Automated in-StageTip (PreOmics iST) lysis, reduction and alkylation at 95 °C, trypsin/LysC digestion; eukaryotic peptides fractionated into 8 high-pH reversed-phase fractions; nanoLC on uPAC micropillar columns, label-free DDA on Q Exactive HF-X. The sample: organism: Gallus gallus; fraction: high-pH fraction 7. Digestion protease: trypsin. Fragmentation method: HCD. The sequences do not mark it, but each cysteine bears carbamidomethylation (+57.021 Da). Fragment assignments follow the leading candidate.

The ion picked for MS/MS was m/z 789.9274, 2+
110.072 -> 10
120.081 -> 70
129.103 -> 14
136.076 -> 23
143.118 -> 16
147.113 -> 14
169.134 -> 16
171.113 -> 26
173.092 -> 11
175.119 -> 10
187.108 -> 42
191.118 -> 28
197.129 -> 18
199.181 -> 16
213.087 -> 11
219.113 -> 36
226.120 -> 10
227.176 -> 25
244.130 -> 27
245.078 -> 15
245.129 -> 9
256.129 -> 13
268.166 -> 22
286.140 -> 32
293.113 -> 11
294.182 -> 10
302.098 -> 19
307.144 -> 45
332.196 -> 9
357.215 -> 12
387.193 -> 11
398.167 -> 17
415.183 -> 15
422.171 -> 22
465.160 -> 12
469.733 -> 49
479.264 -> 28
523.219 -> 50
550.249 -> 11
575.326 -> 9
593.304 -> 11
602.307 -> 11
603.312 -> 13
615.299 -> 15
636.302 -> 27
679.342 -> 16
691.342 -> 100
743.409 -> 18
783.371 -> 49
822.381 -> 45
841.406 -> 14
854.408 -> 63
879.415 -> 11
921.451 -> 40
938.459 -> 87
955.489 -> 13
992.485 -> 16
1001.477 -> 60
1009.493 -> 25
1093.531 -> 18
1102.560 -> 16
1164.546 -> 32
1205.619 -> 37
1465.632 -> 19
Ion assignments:
| m/z | ion |
|---|---|
| 175.119 | y1 +R |
| 841.406 | y7 |
| 938.459 | y8 +P |
| 469.733 | y8^2 |
| 1009.493 | y9 +A |
| 1205.619 | y11 +PV |
| 603.312 | y11^2 |
| 227.176 | b2 +LL |
| 199.181 | a2 |
| 268.166 | int(PVA) |
| 120.081 | imm F |
Match: LLFPVAPPEPVEDR, probability 0.99
Elemental formula: C74H115N17O21
Calculated mass: 1577.8453 Da
Error: -3.2 ppm
Bonds covered: 6 of 13
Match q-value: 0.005
Protein's organism: Gallus gallus
Measured neutral mass: 1577.840 Da
Further peaks fit a co-eluting peptide: IGDEYFAFITDCK, 2+, precursor 789.86. Ions: y1 147.113, b2 171.113, b3 286.140, y2 307.144, b4 415.183, y3 422.171, y4 523.219, y5 636.302, y6 783.371, y7 854.408, y8 1001.477, y9 1164.546, y12 1465.632